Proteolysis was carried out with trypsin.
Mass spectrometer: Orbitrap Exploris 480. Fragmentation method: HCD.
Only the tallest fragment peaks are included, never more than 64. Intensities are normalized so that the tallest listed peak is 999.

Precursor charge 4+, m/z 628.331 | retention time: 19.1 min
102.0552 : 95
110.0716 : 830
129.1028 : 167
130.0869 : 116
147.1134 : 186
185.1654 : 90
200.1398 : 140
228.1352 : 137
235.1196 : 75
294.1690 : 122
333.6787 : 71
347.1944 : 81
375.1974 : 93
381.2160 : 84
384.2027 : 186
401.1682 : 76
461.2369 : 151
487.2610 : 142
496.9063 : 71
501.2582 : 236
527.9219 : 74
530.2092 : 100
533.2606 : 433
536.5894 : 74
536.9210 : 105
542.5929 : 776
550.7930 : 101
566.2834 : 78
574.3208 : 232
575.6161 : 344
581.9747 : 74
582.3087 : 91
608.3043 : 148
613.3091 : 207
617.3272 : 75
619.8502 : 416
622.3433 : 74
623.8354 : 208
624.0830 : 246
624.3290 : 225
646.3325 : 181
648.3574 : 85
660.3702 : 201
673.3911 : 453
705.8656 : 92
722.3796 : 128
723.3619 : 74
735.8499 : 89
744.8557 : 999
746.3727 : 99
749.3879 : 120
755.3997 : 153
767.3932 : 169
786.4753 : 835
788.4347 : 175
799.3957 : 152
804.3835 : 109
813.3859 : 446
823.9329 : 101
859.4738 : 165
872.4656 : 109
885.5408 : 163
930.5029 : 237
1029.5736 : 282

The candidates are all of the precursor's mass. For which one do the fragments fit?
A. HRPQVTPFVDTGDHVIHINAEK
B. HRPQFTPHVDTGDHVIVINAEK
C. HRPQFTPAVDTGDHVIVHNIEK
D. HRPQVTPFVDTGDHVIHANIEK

Option B.

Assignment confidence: confident, 99%
Annotated peaks: 744.8557 -> b(13)++ | 786.4753 -> y(7) | 110.0716 -> imm H | 542.5929 -> b(14)+++ | 673.3911 -> y(6) | 813.3859 -> b(14)++ | 575.6161 -> b(15)+++ | 501.2582 -> b(8)++ | 574.3208 -> y(5) | 613.3091 -> b(16)+++ | 384.2027 -> b(6)++ | 147.1134 -> y(1) | 646.3325 -> b(17)+++ | 767.3932 -> b(6) | 129.1028 -> y(1)-H2O | 885.5408 -> y(8) | 755.3997 -> y(14)++ | 461.2369 -> y(4) | 608.3043 -> b(10)++ | 200.1398 -> internal IN-CO | 228.1352 -> internal IN | 294.1690 -> b(2) | 749.3879 -> b(6)-H2O | 130.0869 -> y(1)-NH3 | 872.4656 -> y(16)++ | 804.3835 -> b(14)-H2O++ | 823.9329 -> y(15)++ | 550.7930 -> b(9)++ | 102.0552 -> imm E | 375.1974 -> b(6)-H2O++ | 705.8656 -> y(13)++ | 582.3087 -> y(16)+++ M+1 | 735.8499 -> b(13)-H2O++ | 648.3574 -> y(12)++ | 347.1944 -> y(3) | 235.1196 -> internal PH | 581.9747 -> y(16)+++ | 333.6787 -> b(5)++ | 496.9063 -> b(13)+++